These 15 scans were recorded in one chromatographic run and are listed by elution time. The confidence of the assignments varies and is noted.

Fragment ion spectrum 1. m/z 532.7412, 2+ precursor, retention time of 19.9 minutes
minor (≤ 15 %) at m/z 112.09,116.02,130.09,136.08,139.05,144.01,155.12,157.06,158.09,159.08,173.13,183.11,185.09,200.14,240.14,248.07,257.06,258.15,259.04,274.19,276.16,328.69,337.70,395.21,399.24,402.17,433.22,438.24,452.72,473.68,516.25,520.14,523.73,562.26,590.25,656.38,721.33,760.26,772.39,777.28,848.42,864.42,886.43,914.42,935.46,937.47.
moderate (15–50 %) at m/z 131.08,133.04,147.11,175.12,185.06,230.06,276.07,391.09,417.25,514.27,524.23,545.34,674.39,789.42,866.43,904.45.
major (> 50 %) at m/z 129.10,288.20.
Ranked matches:
- C[Carbamidomethyl]DDEKELR (99%)
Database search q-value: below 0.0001; Residues whose order the peaks leave open: none
Fragment matches:
- 112.09: imm R-NH3
- 133.04: a1
- 158.09: y1-NH3
- 175.12: y1
- 240.14: internal-EK-H2O
- 248.07: a2
- 258.15: internal-EK
- 276.07: b2
- 288.20: y2
- 328.69: y5-H2O++
- 337.70: y5++
- 391.09: b3
- 395.21: y6++
- 399.24: y3-H2O
- 417.25: y3
- 452.72: y7++
- 520.14: b4
- 523.73: parent-H2O++
- 524.23: parent-NH3++
- 545.34: y4
- 656.38: y5-H2O
- 674.39: y5
- 760.26: b6-NH3
- 772.39: y6-NH3
- 777.28: b6
- 789.42: y6
- 886.43: y7-H2O
- 904.45: y7

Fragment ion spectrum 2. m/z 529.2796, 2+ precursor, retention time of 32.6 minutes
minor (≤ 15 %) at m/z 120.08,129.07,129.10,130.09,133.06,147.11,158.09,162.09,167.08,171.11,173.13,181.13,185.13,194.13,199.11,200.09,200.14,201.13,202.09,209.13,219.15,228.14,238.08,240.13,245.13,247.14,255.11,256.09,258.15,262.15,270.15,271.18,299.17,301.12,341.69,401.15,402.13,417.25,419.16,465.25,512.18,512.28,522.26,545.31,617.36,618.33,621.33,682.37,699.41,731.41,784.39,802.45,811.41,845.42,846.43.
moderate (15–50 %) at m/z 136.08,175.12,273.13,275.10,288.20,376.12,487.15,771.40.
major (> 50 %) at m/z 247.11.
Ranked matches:
- FVEHQIER (90%)
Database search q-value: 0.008; Residues whose order the peaks leave open: F1-V2, I6-E7
Fragment matches:
- 120.08: imm F
- 158.09: y1-NH3
- 175.12: y1
- 219.15: a2
- 341.69: y5++
- 417.25: y3
- 545.31: y4
- 682.37: y5
- 811.41: y6

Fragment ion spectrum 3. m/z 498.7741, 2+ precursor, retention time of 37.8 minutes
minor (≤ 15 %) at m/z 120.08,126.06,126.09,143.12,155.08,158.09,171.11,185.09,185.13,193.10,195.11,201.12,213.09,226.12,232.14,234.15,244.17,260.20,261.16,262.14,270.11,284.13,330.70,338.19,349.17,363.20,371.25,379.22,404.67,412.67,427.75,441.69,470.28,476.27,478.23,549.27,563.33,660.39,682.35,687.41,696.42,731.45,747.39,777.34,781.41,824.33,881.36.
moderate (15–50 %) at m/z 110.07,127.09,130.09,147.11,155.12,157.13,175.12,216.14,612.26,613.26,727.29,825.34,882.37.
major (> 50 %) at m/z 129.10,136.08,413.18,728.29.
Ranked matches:
- SKVFSVDSK (90%)
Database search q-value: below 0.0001; Residues whose order the peaks leave open: S1-K2, F4-V6
Fragment matches:
- 120.08: imm F
- 129.10: y1-H2O
- 130.09: y1-NH3
- 147.11: y1
- 216.14: b2
- 234.15: y2
- 349.17: y3
- 682.35: y6
- 781.41: y7
Probably mixed in: DRVVYGGNSADSTR [z=3] - y1 175.12, y3 363.20, b4 470.28, y4 478.23, y5 549.27, b7 747.39

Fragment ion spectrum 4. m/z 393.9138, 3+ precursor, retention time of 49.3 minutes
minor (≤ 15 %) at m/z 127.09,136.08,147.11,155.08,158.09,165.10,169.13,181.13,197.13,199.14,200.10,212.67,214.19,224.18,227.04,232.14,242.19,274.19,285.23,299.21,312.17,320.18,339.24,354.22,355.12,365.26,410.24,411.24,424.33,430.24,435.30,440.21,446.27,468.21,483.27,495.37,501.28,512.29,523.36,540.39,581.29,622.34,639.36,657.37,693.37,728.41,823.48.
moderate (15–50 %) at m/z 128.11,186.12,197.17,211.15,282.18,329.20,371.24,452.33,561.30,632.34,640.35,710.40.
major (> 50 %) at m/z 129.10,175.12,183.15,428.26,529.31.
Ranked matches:
- KIPIAQTGPVR (99%)
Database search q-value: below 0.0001; Residues whose order the peaks leave open: K1-I2
Fragment matches:
- 127.09: internal-GP-CO
- 155.08: internal-GP
- 158.09: y1-NH3
- 175.12: y1
- 183.15: internal-IP-CO
- 186.12: y3++
- 200.10: internal-AQ
- 211.15: internal-IP
- 214.19: a2
- 224.18: b2-H2O
- 242.19: b2
- 274.19: y2
- 282.18: internal-PIA
- 320.18: y6-H2O++
- 339.24: b3
- 354.22: y3-NH3
- 371.24: y3
- 411.24: y4-NH3
- 424.33: a4
- 428.26: y4
- 435.30: b4-NH3
- 452.33: b4
- 495.37: a5
- 523.36: b5
- 529.31: y5
- 639.36: y6-H2O
- 640.35: y6-NH3
- 657.37: y6
- 710.40: y7-H2O
- 728.41: y7
- 823.48: y8-H2O

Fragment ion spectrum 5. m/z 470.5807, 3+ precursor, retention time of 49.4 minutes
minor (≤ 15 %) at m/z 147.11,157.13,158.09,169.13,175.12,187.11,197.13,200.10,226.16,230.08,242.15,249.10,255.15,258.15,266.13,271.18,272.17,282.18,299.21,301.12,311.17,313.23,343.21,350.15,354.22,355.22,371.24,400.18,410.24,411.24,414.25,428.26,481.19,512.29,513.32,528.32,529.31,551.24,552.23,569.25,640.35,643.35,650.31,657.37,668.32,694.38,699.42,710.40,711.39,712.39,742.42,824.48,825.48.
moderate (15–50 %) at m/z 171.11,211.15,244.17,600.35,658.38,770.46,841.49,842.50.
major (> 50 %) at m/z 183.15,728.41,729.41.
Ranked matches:
- QHTMAVVDGGAVPK (90%)
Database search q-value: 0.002; Residues whose order the peaks leave open: Q1-H2, T3-A5, G9-V12
Fragment matches:
- 147.11: y1
- 226.16: y2-H2O
- 244.17: y2
- 249.10: b2-NH3
- 266.13: b2
- 350.15: b3-NH3
- 481.19: b4-NH3
- 528.32: y6
- 551.24: b5-H2O
- 552.23: b5-NH3
- 569.25: b5
- 643.35: y7
- 650.31: b6-H2O
- 668.32: b6
- 742.42: y8

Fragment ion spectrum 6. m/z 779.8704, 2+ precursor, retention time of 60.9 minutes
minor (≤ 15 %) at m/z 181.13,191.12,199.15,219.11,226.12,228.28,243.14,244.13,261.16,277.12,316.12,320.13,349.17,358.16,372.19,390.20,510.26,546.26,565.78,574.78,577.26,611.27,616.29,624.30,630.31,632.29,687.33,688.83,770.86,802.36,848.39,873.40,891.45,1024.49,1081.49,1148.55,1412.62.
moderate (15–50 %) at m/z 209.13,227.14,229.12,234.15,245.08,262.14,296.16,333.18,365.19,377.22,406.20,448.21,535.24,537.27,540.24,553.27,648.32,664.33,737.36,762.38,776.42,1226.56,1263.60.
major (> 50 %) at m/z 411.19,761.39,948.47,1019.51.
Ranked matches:
- [Gln->pyro-Glu]-QALDEAGDKLSDADK (99%)
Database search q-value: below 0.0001; Residues whose order the peaks leave open: Q1-A2
Fragment matches:
- 229.12: internal-LD
- 244.13: y2-H2O
- 245.08: internal-DE
- 262.14: y2
- 296.16: b3
- 316.12: internal-DEA
- 333.18: y3
- 358.16: internal-LDE
- 372.19: internal-AGDK
- 411.19: b4
- 448.21: y4
- 510.26: y10++
- 535.24: y5
- 540.24: b5
- 565.78: y11-H2O++
- 574.78: y11++
- 611.27: b6
- 630.31: y6-H2O
- 632.29: y12++
- 648.32: y6
- 688.83: y13++
- 770.86: parent-H2O++
- 776.42: y7
- 891.45: y8
- 948.47: y9
- 1019.51: y10
- 1024.49: b10
- 1148.55: y11
- 1226.56: b12
- 1412.62: b14

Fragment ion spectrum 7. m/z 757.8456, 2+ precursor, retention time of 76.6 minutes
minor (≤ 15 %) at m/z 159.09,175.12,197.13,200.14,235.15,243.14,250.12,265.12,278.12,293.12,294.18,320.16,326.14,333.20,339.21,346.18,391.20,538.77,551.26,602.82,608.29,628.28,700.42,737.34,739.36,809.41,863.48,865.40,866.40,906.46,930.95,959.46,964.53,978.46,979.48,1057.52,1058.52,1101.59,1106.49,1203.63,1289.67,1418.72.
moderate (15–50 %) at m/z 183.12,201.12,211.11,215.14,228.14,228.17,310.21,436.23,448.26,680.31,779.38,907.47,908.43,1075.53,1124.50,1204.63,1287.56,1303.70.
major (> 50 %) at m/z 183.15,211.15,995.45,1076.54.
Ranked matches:
- LNYESEVEDNFR (99%)
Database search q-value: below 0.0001; Residues whose order the peaks leave open: L1-N2, N10-F11
Fragment matches:
- 175.12: y1
- 200.14: a2
- 211.11: b2-NH3
- 228.14: b2
- 391.20: b3
- 436.23: y3
- 551.26: y4
- 680.31: y5
- 779.38: y6
- 908.43: y7
- 995.45: y8
- 1106.49: y9-H2O
- 1124.50: y9
- 1287.56: y10

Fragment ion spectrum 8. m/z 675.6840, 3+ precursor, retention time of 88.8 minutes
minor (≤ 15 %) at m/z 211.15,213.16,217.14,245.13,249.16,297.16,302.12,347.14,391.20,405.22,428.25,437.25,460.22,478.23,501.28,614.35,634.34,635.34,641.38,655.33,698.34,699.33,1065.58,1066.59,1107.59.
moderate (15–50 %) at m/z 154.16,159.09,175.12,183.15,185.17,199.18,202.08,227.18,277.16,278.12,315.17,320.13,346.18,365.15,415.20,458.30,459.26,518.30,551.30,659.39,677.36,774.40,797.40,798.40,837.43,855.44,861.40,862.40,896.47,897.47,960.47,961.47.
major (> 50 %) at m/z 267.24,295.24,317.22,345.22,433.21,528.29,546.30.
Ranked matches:
- IVSM[Oxidation]HALSPIVYM[Oxidation]NYVR (90%)
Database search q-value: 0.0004; Residues whose order the peaks leave open: I1-V2, S3-A6, L7-S8, P9-I10, Y15-V16
Fragment matches:
- 175.12: y1
- 185.17: a2
- 213.16: b2
- 437.25: y3
- 551.30: y4
- 634.34: y5-CH4SO
- 655.33: b6
- 698.34: y5
- 797.40: y6-CH4SO
- 798.40: y6-CH4SO isotope
- 837.43: b8-H2O
- 855.44: b8
- 861.40: y6
- 896.47: y7-CH4SO
- 897.47: y7-CH4SO isotope
- 960.47: y7
- 1065.58: b10
- 1066.59: b10 isotope

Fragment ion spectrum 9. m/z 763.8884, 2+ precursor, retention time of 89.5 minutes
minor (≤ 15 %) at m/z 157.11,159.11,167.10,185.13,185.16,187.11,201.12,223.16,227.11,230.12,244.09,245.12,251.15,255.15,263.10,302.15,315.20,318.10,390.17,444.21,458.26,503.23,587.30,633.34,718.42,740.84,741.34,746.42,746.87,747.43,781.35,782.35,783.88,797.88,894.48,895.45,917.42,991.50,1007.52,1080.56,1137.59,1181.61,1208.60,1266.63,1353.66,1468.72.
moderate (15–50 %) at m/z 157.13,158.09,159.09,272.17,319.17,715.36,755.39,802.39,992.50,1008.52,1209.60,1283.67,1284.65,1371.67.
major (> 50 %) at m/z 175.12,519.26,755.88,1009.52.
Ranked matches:
- RSFELLFDAEGSR (99%)
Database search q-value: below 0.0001; Residues whose order the peaks leave open: R1-E4, F7-D8, A9-E10, G11-S12
Fragment matches:
- 157.11: y1-H2O
- 158.09: y1-NH3
- 175.12: y1
- 302.15: y3-NH3
- 319.17: y3
- 503.23: b4-NH3
- 519.26: y5
- 633.34: b5
- 746.42: b6
- 781.35: y7
- 991.50: b8-NH3
- 1007.52: y9
- 1008.52: b8
- 1208.60: b10

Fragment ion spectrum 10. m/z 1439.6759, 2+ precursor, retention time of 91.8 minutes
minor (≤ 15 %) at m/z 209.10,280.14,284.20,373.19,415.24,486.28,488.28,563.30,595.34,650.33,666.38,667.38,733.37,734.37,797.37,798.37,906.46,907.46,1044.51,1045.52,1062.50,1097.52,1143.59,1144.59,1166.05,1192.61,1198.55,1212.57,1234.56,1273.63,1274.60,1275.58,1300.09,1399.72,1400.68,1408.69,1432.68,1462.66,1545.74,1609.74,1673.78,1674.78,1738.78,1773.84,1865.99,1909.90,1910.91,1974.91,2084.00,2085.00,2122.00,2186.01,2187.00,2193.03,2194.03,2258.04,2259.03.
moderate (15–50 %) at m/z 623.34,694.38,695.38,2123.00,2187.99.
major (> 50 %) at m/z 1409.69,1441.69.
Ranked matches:
- AIVMAHAPDHVEFSVSFQDM[Oxidation]SPQYR (90%)
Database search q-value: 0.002; Residues whose order the peaks leave open: A1-V3, P8-D9, H10-D19, P22-R25
Fragment matches:
- 284.20: b3
- 415.24: b4
- 486.28: b5
- 563.30: y4
- 595.34: a6
- 623.34: b6
- 650.33: y5
- 666.38: a7
- 694.38: b7
- 733.37: y6-CH4SO
- 797.37: y6
- 906.46: b9
- 1198.55: b22-NH3++
- 1400.68: b13-H2O

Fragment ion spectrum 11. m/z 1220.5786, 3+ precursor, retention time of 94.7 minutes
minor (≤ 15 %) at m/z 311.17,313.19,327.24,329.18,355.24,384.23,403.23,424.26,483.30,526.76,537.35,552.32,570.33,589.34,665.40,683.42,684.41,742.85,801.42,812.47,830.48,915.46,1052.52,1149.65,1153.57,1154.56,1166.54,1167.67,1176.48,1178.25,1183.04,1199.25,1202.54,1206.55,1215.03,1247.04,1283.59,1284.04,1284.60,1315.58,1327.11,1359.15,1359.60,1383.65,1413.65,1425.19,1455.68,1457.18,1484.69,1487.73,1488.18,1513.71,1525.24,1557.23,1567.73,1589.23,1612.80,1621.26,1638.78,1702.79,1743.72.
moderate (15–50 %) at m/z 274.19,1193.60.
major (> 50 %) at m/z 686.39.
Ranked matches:
- VAAIQSIFISHPTGEM[Oxidation]MQAM[Oxidation]AEMTHNDPSVEVR (35%)
- VAAIQSIFISHPTGEMM[Oxidation]QAM[Oxidation]AEMTHNDPSVEVR (35%)
- VAAIQSIFISHPTGEM[Oxidation]M[Oxidation]QAMAEMTHNDPSVEVR (25%)
The doubt is over which residue is modified.
Fragment matches (top candidate):
- 274.19: y2
- 311.17: internal-IQS-H2O
- 313.19: internal-AIQ
- 327.24: a4
- 329.18: internal-IQS
- 355.24: b4
- 384.23: internal-AAIQ
- 403.23: y3
- 483.30: b5
- 526.76: y9++
- 552.32: b6-H2O
- 570.33: b6
- 589.34: y5
- 665.40: b7-H2O
- 683.42: b7
- 686.39: y6
- 742.85: y13++
- 801.42: y7
- 812.47: b8-H2O
- 830.48: b8
- 915.46: y8
- 1052.52: y9
- 1149.65: b11-H2O
- 1153.57: y10
- 1167.67: b11
- 1199.25: parent-CH4SO+++
- 1247.04: y22++
- 1284.60: y11
- 1315.58: y23++
- 1413.65: y12
- 1484.69: y13
- 1557.23: y28-CH4SO++
- 1567.73: y14-CH4SO
- 1589.23: y28++

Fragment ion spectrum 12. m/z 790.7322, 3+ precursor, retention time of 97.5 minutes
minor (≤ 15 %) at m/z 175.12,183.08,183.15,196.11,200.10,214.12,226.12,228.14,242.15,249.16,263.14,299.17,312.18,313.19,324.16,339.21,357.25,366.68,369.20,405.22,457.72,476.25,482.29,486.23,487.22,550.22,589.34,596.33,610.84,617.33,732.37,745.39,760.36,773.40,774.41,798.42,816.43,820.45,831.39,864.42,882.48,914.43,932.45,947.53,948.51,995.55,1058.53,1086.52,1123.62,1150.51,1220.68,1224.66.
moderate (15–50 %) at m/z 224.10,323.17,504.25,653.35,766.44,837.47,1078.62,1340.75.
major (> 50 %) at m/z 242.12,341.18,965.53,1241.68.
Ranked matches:
- M[Oxidation]RDMPIATM[Oxidation]APGALSFYQPLK (55%)
- MRDM[Oxidation]PIATM[Oxidation]APGALSFYQPLK (35%)
The doubt is over which residue is modified.
Fragment matches (top candidate):
- 357.25: y3
- 457.72: b8-H2O++
- 550.22: b4
- 610.84: y11++
- 760.36: b6
- 831.39: b7
- 882.48: y7
- 914.43: b8-H2O
- 1086.52: b10-CH4SO
- 1123.62: y10
- 1150.51: b10
- 1220.68: y11

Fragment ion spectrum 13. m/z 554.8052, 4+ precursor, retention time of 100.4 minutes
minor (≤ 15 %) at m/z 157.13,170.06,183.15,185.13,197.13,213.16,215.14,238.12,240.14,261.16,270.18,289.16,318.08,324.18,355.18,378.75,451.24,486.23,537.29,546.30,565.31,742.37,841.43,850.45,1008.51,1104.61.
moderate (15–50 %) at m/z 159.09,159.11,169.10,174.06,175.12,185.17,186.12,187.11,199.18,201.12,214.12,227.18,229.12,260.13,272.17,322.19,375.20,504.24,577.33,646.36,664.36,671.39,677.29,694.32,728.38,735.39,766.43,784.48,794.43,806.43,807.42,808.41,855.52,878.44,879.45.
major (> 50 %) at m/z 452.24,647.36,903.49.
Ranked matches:
- LLSAC[Carbamidomethyl]GASVLVELPAASPAHPR (90%)
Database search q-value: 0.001; Residues whose order the peaks leave open: S3-L13, P18-H20
Fragment matches:
- 175.12: y1
- 199.18: a2
- 227.18: b2
- 240.14: internal-PAA
- 272.17: y2
- 289.16: y5++
- 452.24: y9++
- 577.33: y5
- 664.36: y6
- 735.39: y7
- 806.43: y8
- 841.43: b9-H2O
- 903.49: y9

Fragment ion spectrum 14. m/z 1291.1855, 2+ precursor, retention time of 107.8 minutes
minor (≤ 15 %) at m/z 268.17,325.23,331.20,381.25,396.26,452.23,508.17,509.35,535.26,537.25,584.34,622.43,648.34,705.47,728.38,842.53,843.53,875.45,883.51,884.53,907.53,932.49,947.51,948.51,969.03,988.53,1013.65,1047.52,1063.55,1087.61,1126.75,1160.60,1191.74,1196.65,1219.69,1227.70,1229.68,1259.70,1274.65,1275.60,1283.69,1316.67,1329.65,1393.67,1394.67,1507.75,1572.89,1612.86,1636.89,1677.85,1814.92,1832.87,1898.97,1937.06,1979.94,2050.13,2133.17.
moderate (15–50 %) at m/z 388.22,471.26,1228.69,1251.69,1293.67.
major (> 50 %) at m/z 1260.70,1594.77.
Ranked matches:
- KPVALLM[Oxidation]HGLLGSADDWLLM[Oxidation]GPSK (90%)
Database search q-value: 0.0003; Residues whose order the peaks leave open: K1-V3, M7-D16, W17-L18, P22-K24
Fragment matches:
- 325.23: b3
- 331.20: y3
- 388.22: y4
- 396.26: b4
- 471.26: y5-CH4SO
- 509.35: b5
- 535.26: y5
- 584.34: y6-CH4SO
- 622.43: b6
- 648.34: y6
- 705.47: b7-CH4SO
- 842.53: b8-CH4SO
- 883.51: y8-CH4SO
- 947.51: y8

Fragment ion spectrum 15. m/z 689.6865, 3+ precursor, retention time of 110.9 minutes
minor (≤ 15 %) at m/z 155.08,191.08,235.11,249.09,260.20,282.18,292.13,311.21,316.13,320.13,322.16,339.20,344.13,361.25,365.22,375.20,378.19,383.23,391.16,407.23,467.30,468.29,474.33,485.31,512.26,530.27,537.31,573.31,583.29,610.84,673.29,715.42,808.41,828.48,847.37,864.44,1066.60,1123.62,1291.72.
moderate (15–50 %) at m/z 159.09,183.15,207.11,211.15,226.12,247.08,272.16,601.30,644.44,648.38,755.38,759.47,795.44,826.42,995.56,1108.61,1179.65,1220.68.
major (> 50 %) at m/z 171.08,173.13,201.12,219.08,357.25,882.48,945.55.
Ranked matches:
- DMPIATM[Oxidation]APGALSFYQPLK (99%)
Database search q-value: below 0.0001; Residues whose order the peaks leave open: D1-M2, I4-M7, L18-K19
Fragment matches:
- 219.08: a2
- 226.12: internal-APG
- 247.08: b2
- 260.20: y2
- 272.16: internal-ALS
- 282.18: internal-PIA
- 316.13: a3
- 320.13: internal-ATM[Oxidation]
- 344.13: b3
- 357.25: y3
- 383.23: internal-PIAT
- 391.16: internal-ATM[Oxidation]A
- 467.30: y4-H2O
- 468.29: y4-NH3
- 485.31: y4
- 530.27: internal-PIATM[Oxidation]
- 601.30: internal-PIATM[Oxidation]A
- 610.84: y11++
- 648.38: y5
- 795.44: y6
- 847.37: b8
- 882.48: y7
- 995.56: y8
- 1066.60: y9
- 1123.62: y10
- 1220.68: y11
- 1291.72: y12

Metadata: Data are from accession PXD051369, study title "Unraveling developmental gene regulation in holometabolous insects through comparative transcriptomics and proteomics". Species of origin: Bombyx mori. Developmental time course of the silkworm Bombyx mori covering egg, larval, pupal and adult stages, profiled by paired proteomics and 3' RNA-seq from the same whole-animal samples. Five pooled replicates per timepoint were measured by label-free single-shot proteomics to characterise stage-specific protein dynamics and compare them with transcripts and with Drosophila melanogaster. Experimental condition: material: whole animal; time: egg, freshly laid (white); stage: egg. Digestion protease: trypsin. Acquisition: HCD on Orbitrap Exploris 480.